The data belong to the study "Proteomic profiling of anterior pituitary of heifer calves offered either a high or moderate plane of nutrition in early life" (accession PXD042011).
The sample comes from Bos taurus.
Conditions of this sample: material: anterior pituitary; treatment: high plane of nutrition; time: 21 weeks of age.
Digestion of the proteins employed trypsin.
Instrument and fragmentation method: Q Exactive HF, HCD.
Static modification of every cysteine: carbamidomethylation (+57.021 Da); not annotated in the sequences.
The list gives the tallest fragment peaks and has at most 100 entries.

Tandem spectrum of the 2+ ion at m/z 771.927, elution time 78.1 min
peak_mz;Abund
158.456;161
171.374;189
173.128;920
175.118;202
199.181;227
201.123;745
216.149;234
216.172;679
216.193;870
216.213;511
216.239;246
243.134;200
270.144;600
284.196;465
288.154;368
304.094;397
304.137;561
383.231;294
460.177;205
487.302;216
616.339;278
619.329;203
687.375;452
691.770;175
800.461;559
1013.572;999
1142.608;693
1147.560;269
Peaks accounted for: y1 +R = 175.118, y4 +ALQ = 487.302, y5 +E = 616.339, y6 +A = 687.375, y7 +L = 800.461, y10 +GGV = 1013.572, y11 +E = 1142.608, b2 +SL = 201.123, b3 +S = 288.154, b3-H2O = 270.144, b4-H2O = 383.231, a2 = 173.128, internal LE = 243.134, internal VLA = 284.196
Best hit: SLSLEGGVLAEALQR
How sure: confident
Molecular formula: C66H115N19O23
Share of listed intensity explained: 59%
Bond coverage: 9 of 14
Protein's organism: Bos taurus
Measured neutral mass: 1541.839 Da
Stretches of unproven order: S1-L2, G6-V8, A12-Q14